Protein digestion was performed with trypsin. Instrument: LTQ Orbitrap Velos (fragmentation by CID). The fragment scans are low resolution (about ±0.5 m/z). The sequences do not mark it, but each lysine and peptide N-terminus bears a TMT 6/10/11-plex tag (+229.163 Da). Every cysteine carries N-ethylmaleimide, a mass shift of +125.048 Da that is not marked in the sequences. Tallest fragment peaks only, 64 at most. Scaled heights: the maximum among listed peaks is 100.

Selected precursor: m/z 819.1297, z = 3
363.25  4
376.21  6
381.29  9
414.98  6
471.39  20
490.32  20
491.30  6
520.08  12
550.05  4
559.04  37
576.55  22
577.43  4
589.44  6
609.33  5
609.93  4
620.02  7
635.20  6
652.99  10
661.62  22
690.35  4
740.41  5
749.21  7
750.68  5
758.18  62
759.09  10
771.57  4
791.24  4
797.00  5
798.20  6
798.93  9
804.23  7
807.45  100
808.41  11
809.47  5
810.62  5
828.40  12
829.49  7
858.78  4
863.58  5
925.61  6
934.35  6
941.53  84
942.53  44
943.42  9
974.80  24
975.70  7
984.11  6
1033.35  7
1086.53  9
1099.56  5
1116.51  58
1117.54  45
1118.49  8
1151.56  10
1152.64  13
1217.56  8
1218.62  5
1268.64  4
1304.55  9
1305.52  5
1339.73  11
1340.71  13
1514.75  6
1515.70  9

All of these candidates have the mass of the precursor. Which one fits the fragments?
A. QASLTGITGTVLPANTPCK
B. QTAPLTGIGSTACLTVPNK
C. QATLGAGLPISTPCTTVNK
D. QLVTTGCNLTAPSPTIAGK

Chosen: C (QATLGAGLPISTPCTTVNK).

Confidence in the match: near certain
Assignments: b8 at 941.53; y11(2+) at 758.18; y7 at 1116.51; y7+i at 1117.54; b8+i at 942.53; y7(2+) at 559.04; b10(2+) at 576.55; b12-H2O(2+) at 661.62; y2 at 490.32; b8(2+) at 471.39; b7 at 828.40; b9(2+) at 520.08; b12 at 1339.73; b10 at 1151.56; y9(2+) at 652.99; y9 at 1304.55; y8 at 1217.56; b11(2+) at 620.02; b7+i at 829.49; y11 at 1514.75; y2+i at 491.30; y3 at 589.44; y1 at 376.21; y8(2+) at 609.33; y8+i at 1218.62; y7-NH3 at 1099.56; y9+i at 1305.52; y4 at 690.35